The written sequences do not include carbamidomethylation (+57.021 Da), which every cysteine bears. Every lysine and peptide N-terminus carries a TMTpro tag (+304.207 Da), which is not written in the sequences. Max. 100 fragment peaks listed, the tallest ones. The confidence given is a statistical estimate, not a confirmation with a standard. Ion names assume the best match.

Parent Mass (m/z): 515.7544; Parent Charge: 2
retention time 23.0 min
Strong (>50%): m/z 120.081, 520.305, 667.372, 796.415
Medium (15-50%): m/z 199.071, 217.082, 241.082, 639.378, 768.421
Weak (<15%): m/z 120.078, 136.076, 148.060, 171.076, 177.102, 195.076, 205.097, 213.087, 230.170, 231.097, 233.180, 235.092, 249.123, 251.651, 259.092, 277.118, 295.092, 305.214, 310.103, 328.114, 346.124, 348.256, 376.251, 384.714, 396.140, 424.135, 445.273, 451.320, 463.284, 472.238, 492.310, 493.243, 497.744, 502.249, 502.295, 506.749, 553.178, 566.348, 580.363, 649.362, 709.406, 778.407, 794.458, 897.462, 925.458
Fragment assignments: 120.081 -> imm F | 177.102 -> internal-GF-CO | 205.097 -> internal-GF | 217.082 -> y(2)-H2O | 231.097 -> internal-EE-CO | 235.092 -> y(2) | 241.082 -> internal-EE-H2O | 249.123 -> internal-FE-CO | 259.092 -> internal-EE | 277.118 -> internal-FE | 305.214 -> whole tag | 346.124 -> y(3)-H2O | 348.256 -> a(1) | 376.251 -> b(1) | 445.273 -> b(2)-H2O | 463.284 -> b(2) | 492.310 -> a(3) | 502.295 -> b(3)-H2O | 506.749 -> prec-H2O 2+ | 520.305 -> b(3) | 639.378 -> a(4) | 649.362 -> b(4)-H2O | 667.372 -> b(4) | 768.421 -> a(5) | 778.407 -> b(5)-H2O | 796.415 -> b(5) | 897.462 -> a(6) | 925.458 -> b(6)
Possible sequences: {"ASGFEES": "99%"}
Mods: only the fixed ones
Formula: C38[13C]7H68N8[15N]2O17
Monoisotopic mass: 1029.4939 Da
Error: +0.3 ppm
Share of listed intensity explained: 84%
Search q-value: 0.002
From protein: Pre-mRNA-processing-splicing factor 8 (Prpf8, Q99PV0)
Protein positions: 1506-1512
Organism: Mus musculus
Order not shown by the fragments: none

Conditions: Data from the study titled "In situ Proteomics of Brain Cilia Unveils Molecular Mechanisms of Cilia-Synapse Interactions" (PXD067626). Organism(s): Mus musculus. Recorded for this sample: extract: streptavidin-enriched biotinylated proteins; fraction: fraction 1. The sample was digested using trypsin. For these spectra the fragmentation method was HCD.